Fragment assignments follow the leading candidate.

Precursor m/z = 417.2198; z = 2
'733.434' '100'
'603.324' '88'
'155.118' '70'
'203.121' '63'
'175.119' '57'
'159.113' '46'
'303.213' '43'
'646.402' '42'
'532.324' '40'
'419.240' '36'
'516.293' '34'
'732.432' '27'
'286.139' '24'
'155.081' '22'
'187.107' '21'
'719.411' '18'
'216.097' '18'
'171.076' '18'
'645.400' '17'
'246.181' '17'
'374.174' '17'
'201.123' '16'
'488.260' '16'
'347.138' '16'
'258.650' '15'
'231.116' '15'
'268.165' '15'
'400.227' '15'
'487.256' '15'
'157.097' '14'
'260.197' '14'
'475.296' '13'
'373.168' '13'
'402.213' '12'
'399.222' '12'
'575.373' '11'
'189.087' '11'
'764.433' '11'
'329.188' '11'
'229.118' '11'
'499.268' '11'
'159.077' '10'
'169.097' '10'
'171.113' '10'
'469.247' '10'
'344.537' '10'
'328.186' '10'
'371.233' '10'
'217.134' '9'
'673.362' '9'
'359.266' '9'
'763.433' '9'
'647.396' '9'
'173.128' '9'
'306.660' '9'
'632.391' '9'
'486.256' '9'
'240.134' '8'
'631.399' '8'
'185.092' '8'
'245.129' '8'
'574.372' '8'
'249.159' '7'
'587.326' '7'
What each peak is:
  175.119 y1
  203.121 a2
  231.116 b2
  258.650 y4++
  402.213 y3-NH3
  419.240 y3
  499.268 y4-NH3
  516.293 y4
  603.324 y5
Plausible peptides:
  VMSPPFR, almost certain
Chemical formula: C38H60N10O9S
Calculated mass: 832.4265 Da
Mass error: -1.8 ppm
Intensity explained: 26%
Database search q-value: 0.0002
Protein: D-hydantoinase/dihydropyrimidinase (hydA, Q5LSI5)
Taxon: Ruegeria pomeroyi

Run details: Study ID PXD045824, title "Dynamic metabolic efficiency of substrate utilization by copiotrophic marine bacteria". Organisms in this study: Alteromonas macleodii and Ruegeria pomeroyi DSS-3. Conditions of this sample: strain: DSS-3; material: cells; medium: acetate. Enzyme used for proteolysis: trypsin. The mass spectrometer was Orbitrap Fusion.